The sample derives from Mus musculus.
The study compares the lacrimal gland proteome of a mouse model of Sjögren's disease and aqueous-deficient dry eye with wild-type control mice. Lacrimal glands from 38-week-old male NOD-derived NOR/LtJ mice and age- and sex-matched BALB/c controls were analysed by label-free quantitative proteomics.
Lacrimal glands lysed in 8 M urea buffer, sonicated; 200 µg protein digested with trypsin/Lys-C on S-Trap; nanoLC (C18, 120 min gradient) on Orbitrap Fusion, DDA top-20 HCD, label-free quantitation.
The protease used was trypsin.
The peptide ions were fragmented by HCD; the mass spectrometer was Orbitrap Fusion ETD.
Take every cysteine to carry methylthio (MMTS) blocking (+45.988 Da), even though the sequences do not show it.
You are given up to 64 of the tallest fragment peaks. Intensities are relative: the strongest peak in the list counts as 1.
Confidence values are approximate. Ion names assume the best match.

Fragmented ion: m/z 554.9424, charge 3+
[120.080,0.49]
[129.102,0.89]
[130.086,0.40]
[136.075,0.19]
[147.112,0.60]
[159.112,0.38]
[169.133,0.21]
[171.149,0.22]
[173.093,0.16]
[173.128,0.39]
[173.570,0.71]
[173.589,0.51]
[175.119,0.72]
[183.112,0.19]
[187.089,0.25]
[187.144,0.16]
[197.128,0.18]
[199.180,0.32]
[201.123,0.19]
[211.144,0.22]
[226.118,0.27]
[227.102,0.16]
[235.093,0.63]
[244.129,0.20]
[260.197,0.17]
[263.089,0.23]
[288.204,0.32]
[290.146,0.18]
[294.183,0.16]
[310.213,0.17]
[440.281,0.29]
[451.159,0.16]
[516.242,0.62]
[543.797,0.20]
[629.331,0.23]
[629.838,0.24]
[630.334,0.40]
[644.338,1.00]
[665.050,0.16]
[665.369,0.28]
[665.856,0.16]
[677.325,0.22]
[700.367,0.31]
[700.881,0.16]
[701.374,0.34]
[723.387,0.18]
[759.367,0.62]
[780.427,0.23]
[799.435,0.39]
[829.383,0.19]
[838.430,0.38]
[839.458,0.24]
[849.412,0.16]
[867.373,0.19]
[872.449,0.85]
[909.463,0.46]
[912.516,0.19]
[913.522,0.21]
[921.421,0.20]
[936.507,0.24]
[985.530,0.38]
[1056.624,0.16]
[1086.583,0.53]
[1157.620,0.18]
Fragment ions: y1 +R = 175.12 | y2 +D = 290.15 | y4 +PE = 516.24 | y5 +K = 644.34 | y6 +D = 759.37 | y7 +L = 872.45 | y8 +I = 985.53 | y9 +T = 1086.58 | y9^2+ = 543.80 | y10 +A = 1157.62 | y11^2+ +T = 629.84 | y13^2+ +AA = 700.88 | b2 +LC = 263.09 | a2 = 235.09 | AAT-18 internal = 226.12 | AAT internal = 244.13
Sequence: LCAATATILDKPEDR
Confidence: 99%
Precursor error: -3.8 ppm | Intensity explained: 34% | Bonds covered: 11 of 14 | Protein match: D-dopachrome decarboxylase (Ddt, O35215) | Protein's organism: Mus musculus | Measured neutral mass: 1661.805 Da | Order not fixed by the main ion series: L1-C2, P12-E13